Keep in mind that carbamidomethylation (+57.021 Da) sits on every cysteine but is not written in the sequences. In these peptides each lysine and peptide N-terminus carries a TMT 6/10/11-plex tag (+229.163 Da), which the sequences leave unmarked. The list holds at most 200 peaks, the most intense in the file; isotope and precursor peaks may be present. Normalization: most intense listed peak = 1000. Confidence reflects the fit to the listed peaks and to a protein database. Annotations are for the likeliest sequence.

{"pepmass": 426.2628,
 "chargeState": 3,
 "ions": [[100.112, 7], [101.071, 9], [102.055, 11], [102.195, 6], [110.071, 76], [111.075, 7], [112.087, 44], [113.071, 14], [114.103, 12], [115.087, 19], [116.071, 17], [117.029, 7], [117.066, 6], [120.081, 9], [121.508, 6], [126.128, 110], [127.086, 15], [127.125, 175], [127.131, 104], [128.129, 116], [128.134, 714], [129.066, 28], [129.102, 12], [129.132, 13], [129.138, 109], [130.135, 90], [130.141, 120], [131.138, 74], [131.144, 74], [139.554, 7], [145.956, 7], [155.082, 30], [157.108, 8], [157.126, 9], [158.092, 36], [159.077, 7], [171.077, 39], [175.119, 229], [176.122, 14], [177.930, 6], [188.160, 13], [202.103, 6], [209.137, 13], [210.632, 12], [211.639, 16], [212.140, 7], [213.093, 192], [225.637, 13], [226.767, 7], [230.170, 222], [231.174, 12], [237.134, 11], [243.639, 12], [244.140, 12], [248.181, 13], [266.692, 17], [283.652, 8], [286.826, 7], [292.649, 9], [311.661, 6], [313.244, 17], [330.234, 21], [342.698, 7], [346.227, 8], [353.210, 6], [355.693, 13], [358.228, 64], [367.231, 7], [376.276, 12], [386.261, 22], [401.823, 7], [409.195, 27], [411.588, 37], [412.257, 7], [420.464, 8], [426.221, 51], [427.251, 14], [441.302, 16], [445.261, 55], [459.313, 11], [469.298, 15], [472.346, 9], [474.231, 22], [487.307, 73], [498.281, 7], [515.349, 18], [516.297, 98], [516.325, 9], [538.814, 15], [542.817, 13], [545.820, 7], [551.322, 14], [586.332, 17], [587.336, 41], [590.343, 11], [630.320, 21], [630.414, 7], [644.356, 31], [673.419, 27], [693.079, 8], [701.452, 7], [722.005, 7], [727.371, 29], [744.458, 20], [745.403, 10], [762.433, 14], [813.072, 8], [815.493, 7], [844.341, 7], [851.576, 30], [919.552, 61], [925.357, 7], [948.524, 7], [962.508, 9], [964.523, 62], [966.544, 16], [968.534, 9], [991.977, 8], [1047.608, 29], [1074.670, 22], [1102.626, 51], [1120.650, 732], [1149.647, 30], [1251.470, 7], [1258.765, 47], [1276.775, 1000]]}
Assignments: 175.119 (y_1) | 266.692 (y_2++) | 919.552 (y_7) | 358.228 (b_1) | 445.261 (b_2) | 516.297 (b_3) | 587.336 (b_4) | 644.356 (b_5) | 745.403 (b_6) | 157.108 (y_1-H2O) | 158.092 (y_1-NH3) | 515.349 (y_2-NH3) | 673.419 (y_4-NH3) | 744.458 (y_5-NH3) | 815.493 (y_6-NH3) | 330.234 (a_1) | 1276.775 (precursor) | 101.071 (immonium Q) | 112.087 (immonium R-NH3) | 230.170 (whole tag) | 126.128 (tag reporter) | 127.125 (tag reporter) | 127.131 (tag reporter) | 128.129 (tag reporter) | 128.134 (tag reporter) | 129.132 (tag reporter) | 129.138 (tag reporter) | 130.135 (tag reporter) | 130.141 (tag reporter) | 131.138 (tag reporter) | 131.144 (tag reporter) | 176.122 (y_1 iso1) | 231.174 (whole tag iso1)
Candidate peptides:
1. QSAAGTKR	high
Modifications: only the fixed ones
Monoisotopic mass: 1275.7665 Da
Mass error: +0.1 ppm
Explained intensity: 61%
Cleavages seen: 7 of 7
Protein: ATP-dependent 6-phosphofructokinase, muscle type (PFKM, P08237)
Protein positions: 558-565
Species: Homo sapiens
Order not shown by the fragments: none

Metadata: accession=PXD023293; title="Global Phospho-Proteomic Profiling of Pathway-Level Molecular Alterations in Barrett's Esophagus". The origin of the sample is Homo sapiens. Recorded for this sample: material: esophageal biopsy; multiplexed: Barrett's esophagus, paired adjacent normal and non-Barrett's control biopsies. Enzyme used for proteolysis: trypsin. Run on Q Exactive HF-X. Fragment peaks have been charge-reduced to 1+ wherever their charge could be determined.